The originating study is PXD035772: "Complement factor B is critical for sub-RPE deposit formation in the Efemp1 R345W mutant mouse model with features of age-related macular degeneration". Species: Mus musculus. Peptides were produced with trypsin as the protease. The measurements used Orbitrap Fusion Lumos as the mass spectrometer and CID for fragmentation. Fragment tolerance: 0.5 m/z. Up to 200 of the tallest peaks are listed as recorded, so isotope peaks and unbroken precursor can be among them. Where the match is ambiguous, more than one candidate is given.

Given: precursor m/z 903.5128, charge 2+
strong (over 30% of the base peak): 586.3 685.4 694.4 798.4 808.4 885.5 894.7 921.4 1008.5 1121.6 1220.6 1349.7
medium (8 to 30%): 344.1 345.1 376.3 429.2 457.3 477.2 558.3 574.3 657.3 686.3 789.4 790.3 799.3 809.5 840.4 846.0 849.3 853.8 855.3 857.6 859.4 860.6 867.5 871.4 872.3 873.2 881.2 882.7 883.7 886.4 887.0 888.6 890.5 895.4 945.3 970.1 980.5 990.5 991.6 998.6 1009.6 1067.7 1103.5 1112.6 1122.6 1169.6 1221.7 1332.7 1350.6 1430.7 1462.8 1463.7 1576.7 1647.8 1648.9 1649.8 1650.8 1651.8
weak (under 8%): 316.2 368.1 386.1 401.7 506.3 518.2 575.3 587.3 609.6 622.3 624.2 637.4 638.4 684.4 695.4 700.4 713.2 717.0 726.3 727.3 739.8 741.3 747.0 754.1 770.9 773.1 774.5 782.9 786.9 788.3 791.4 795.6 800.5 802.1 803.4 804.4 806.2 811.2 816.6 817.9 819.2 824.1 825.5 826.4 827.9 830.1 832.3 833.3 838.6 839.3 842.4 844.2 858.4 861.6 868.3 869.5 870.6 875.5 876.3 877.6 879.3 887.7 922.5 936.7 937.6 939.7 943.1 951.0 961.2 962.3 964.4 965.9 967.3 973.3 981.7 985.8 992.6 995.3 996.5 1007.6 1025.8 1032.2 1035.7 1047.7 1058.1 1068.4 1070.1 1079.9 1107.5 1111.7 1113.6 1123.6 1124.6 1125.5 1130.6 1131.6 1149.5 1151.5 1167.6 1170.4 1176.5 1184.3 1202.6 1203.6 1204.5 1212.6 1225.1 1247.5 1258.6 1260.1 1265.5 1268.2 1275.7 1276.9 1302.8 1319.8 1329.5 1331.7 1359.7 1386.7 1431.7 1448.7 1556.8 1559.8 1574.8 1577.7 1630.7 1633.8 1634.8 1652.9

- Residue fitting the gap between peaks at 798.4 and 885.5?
  The spacing comes out at 87.1. That corresponds to serine (S), residue mass 87.0.

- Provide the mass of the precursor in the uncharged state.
  First m/z − 1.00728, then × 2: 1805.011 Da.

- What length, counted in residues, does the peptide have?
  A total of 12 residues.

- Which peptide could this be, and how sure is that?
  {"(tmt)-NIEVLSLNGC(cam)TK(tmt)": "confident"}

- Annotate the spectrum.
  376.3,y1
477.2,y2
637.4,y3
694.4,y4
808.4,y5
921.4,y6
1008.5,y7
1121.6,y8
1220.6,y9
1349.7,y10
1462.8,y11
344.1,b1
457.3,b2
586.3,b3
685.4,b4
798.4,b5
885.5,b6
998.6,b7
1112.6,b8
1169.6,b9
1430.7,b11
990.5,y7-H2O
1203.6,y9-NH3
1331.7,y10-H2O
1332.7,y10-NH3
867.5,b6-H2O
980.5,b7-H2O
316.2,a1
558.3,a3
657.3,a4
894.7,precursor-H2O^2
587.3,b3+i
686.3,b4+i
695.4,y4+i
799.3,b5+i
809.5,y5+i
868.3,b6-H2O+i
886.4,b6+i
922.5,y6+i
1009.6,y7+i
1113.6,b8+i
1122.6,y8+i
1170.4,b9+i
1221.7,y9+i
1350.6,y10+i
1431.7,b11+i
1463.7,y11+i

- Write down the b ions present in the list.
  b1, b2, b3, b4, b5, b6, b7, b8, b9 and b11.

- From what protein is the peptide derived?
  F-box/LRR-repeat protein 20 (Fbxl20, Q9CZV8), residues 118 to 129.

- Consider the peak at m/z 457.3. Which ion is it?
  The peak at m/z 457.3 belongs to b2, i.e. the first 2 residues (NI), charge 1+.